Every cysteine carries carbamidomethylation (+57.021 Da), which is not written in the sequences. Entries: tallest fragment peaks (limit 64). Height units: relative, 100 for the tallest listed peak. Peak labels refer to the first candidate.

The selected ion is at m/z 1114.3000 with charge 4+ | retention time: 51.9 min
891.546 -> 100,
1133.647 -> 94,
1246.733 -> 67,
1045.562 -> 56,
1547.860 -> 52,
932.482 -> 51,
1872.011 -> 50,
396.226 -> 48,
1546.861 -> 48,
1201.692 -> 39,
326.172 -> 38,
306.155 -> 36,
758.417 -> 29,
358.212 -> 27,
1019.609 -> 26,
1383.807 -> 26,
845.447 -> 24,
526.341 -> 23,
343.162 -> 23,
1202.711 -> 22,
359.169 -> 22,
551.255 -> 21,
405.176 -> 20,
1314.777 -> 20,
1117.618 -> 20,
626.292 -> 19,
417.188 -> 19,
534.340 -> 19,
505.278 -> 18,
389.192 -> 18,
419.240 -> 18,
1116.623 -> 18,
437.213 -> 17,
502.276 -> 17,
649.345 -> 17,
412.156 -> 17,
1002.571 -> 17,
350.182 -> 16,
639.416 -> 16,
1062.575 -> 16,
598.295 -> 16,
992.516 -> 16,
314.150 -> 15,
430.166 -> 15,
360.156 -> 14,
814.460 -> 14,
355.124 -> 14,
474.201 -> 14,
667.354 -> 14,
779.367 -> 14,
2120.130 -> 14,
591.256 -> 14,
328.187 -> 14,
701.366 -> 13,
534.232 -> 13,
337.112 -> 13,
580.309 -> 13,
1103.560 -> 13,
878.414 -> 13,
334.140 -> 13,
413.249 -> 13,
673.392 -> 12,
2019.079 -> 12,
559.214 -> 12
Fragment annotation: [(306.155, "int. PAH"), (326.172, "int. PLD"), (334.140, "int. GFE"), (358.212, "int. FPL"), (396.226, "int. PGLQ"), (405.176, "b4"), (419.240, "int. PAHL"), (505.278, "int. PFIF"), (534.340, "y4"), (580.309, "int. PSPGLQ"), (591.256, "b5"), (626.292, "int. PLDYH"), (667.354, "int. PAHLTF"), (891.546, "y7"), (1002.571, "y8-NH3"), (1019.609, "y8"), (1116.623, "y9-NH3"), (1117.618, "y9-NH3 M+1"), (1133.647, "y9"), (1246.733, "y10"), (1383.807, "y11"), (1546.861, "y12"), (1547.860, "y12 M+1"), (1872.011, "y15"), (2019.079, "y16"), (2120.130, "y17")]
Peptide matches:
- AGFEWN[Deamidated]EDGAGTTPSPGLQPAHLTFPLDYHLNQPFIFVLR | 40%
- AGFEWNEDGAGTTPSPGLQ[Deamidated]PAHLTFPLDYHLNQPFIFVLR | 35%
- AGFEWNEDGAGTTPSPGLQPAHLTFPLDYHLNQPFIFVLR isolated at M+1 | 10%
From protein: Pigment epithelium-derived factor (SERPINF1, P36955)

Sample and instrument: organism=Homo sapiens. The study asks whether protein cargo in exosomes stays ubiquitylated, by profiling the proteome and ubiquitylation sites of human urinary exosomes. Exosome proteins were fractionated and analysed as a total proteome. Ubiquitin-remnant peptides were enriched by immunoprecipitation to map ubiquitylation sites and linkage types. Recorded for this sample: material: urinary exosomes. The digest was prepared with trypsin. Method used for fragmentation: HCD.